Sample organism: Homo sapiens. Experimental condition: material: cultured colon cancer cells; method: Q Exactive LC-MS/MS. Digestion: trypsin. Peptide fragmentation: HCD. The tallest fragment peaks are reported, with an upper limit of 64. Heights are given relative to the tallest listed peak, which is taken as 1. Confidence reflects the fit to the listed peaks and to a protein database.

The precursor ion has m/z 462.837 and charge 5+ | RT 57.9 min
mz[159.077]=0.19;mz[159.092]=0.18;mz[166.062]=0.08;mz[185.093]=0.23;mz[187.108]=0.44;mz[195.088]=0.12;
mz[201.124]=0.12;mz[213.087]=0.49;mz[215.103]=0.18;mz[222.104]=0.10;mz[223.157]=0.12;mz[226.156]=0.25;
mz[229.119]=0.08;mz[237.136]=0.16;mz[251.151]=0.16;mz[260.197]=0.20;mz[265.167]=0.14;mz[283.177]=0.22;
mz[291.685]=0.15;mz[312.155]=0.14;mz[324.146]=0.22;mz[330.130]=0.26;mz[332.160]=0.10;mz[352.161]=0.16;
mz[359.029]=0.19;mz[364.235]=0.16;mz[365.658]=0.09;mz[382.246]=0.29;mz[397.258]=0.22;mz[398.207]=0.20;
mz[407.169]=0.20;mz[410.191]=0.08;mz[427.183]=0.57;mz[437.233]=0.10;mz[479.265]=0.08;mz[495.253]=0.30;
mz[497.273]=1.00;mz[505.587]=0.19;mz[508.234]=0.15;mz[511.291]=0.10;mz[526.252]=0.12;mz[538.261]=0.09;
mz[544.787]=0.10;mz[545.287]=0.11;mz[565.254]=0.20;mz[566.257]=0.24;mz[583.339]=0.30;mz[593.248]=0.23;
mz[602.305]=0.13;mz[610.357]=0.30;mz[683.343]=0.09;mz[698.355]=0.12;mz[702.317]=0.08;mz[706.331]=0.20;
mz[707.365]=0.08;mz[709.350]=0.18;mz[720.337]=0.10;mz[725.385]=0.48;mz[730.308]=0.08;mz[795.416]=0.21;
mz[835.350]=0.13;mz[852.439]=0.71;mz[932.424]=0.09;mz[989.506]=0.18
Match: GPKVDIDAPDVDVHGPDWHLK
Reliability: 70%
Alternative assignments: GPKVDIN[+0.9840]APDVDVHGPDWHLK 20%
Ion assignments (best match): {"159.092": "Imm-W", "185.093": "internal-PD-CO", "187.108": "internal-VD-CO", "195.088": "internal-HG", "201.124": "internal-DI-CO", "213.087": "internal-PD", "215.103": "internal-VD", "223.157": "internal-HL-CO", "226.156": "internal-PK", "229.119": "internal-DI", "237.136": "internal-VH", "251.151": "internal-HL", "260.197": "y2", "265.167": "b3-H2O", "283.177": "b3", "312.155": "internal-PDV", "324.146": "internal-WH", "330.130": "internal-DVD", "352.161": "internal-DVH", "364.235": "b4-H2O", "382.246": "b4", "397.258": "y3", "407.169": "internal-HGPD", "427.183": "internal-PDVD", "437.233": "internal-WHL", "479.265": "b5-H2O", "495.253": "y8 2+", "497.273": "b5", "505.587": "y13 3+", "526.252": "internal-PDVDV", "544.787": "y9 2+", "545.287": "b11-H2O 2+", "583.339": "y4", "602.305": "y10 2+", "610.357": "b6", "709.350": "y12 2+", "725.385": "b7", "795.416": "y6", "852.439": "y7", "989.506": "y8"}